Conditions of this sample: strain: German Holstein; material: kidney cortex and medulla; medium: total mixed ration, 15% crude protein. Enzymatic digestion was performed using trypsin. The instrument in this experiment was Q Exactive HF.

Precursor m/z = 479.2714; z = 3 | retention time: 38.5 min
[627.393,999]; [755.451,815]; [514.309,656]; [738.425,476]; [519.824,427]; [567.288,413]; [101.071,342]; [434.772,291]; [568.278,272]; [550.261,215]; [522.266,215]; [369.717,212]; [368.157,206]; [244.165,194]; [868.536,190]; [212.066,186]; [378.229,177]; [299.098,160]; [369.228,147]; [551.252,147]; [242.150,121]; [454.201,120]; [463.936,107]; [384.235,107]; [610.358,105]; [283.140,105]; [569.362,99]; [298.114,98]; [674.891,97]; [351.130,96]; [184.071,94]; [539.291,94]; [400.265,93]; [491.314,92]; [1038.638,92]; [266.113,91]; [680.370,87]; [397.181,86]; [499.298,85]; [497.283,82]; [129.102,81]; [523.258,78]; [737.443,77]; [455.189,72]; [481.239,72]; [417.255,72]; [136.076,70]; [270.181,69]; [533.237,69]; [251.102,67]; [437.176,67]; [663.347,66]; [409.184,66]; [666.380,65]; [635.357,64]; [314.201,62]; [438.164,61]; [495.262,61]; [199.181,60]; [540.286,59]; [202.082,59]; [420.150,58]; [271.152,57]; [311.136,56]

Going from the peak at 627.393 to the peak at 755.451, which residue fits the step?
The gap is 128.058, which matches glutamine (Q), residue mass 128.059.

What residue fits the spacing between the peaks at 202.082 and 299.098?
They sit 97.016 apart, and that matches asparagine (N) with ammonia loss (residue mass 97.016).

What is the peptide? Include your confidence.
NSN(-17.03)VGLIQLNRPK
Est. probability: 85%

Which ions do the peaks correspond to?
101.07 = Q immonium; 129.10 = y1-H2O; 184.07 = b2-H2O; 202.08 = b2; 242.15 = int IQ; 244.17 = y2; 270.18 = int VGL; 271.15 = int NR; 299.10 = b3; 314.20 = y5++; 369.72 = y6-NH3++; 378.23 = y6++; 384.24 = int LNR; 400.27 = y3; 434.77 = y7++; 437.18 = b5-H2O; 438.16 = b5-NH3; 455.19 = b5; 491.31 = y8++; 497.28 = y4-NH3; 514.31 = y4; 519.82 = y9++; 550.26 = b6-H2O; 569.36 = y10++; 627.39 = y5; 663.35 = b7-H2O; 738.43 = y6-NH3; 755.45 = y6; 868.54 = y7; 1038.64 = y9

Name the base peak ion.
m/z 627.393 represents y5, namely the last 5 residues (LNRPK), charge 1+.